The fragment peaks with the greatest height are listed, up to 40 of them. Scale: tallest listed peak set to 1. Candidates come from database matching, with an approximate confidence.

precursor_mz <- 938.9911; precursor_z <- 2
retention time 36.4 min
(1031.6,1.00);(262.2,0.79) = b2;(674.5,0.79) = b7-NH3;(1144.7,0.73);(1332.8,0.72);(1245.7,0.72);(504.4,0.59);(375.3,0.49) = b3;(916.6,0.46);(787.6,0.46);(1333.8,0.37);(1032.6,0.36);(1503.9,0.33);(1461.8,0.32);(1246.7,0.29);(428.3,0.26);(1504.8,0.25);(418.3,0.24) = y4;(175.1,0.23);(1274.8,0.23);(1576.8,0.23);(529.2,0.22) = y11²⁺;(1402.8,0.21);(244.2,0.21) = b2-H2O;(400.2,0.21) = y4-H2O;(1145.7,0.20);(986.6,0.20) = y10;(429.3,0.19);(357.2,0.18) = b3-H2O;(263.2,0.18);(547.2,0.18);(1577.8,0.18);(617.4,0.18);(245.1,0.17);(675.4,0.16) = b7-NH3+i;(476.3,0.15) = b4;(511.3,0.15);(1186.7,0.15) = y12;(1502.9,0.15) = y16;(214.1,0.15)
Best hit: NM[Oxidation]ITGASEADAAVLVLSAK (confidence 0.90)
Mods: oxidation on M2; Calculated monoisotopic mass: 1875.9612 Da; Error: +3.4 ppm; Share of listed intensity explained: 30%; Cleavages seen: 7 of 18; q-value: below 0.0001; Neutral mass: 1875.968 Da; Order taken from the database: N1-M2, G5-S7, D10-V15, L16-K19

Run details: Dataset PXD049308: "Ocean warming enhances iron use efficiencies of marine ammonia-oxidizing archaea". Sampled organism(s): Nitrosopumilus maritimus SCM1. The study asks how growth temperature and iron availability interact to shape iron requirements and iron use efficiency in the marine ammonia-oxidizing archaeon Nitrosopumilus maritimus SCM1. Cultures were grown at 23, 27 and 32 °C under low-iron (250 nM) and high-iron (1.25 µM) conditions, and whole-cell proteomes were compared. Proteolysis: trypsin. Spectra were acquired on Orbitrap Fusion. Expect fragment mass errors of up to 0.5 m/z.